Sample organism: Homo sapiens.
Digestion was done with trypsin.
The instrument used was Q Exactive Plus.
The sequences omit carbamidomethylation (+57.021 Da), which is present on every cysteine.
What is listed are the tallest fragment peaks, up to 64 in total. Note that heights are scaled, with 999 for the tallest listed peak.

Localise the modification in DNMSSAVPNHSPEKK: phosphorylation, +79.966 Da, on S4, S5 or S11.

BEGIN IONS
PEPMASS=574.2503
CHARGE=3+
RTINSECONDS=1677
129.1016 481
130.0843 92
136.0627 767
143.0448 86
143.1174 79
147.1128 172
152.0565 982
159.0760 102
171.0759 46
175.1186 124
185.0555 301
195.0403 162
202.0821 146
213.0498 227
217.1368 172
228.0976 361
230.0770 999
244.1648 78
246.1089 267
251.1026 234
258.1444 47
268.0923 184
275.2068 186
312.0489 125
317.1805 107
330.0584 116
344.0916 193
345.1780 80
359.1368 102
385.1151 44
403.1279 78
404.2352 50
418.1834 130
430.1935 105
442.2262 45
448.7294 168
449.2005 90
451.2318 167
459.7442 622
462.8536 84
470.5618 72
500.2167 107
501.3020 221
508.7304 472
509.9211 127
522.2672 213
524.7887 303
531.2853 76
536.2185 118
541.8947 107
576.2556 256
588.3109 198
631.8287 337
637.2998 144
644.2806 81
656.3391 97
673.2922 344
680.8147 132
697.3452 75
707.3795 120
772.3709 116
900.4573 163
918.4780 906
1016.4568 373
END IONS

The modification must be on S11, not on S5, to fit y8^2 at 508.7304 and y8 at 1016.4568. The ions y8^2 at 508.7304, y11^2 at 637.2998 and y8 at 1016.4568 fit S11 and not S4. The modification lies on S11, hence DNMSSAVPNHS[Phospho]PEKK.

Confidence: 0.99
Matched peaks:
| m/z | ion |
|---|---|
| 129.1016 | y1-18 |
| 130.0843 | y1-17 |
| 147.1128 | y1 |
| 159.0760 | SA internal |
| 202.0821 | a2 |
| 213.0498 | b2-17 |
| 228.0976 | SSA-18 internal |
| 230.0770 | b2 |
| 246.1089 | SSA internal |
| 258.1444 | EK internal |
| 275.2068 | y2 |
| 344.0916 | b3-17 |
| 345.1780 | SSAV internal |
| 459.7442 | y8-98^2 |
| 500.2167 | y8-17^2 |
| 501.3020 | y4 |
| 508.7304 | y8^2 |
| 588.3109 | y11-98^2 |
| 631.8287 | y12-98^2 |
| 637.2998 | y11^2 |
| 680.8147 | y12^2 |
| 697.3452 | y13-98^2 |
| 707.3795 | y6-98 |
| 918.4780 | y8-98 |
| 1016.4568 | y8 |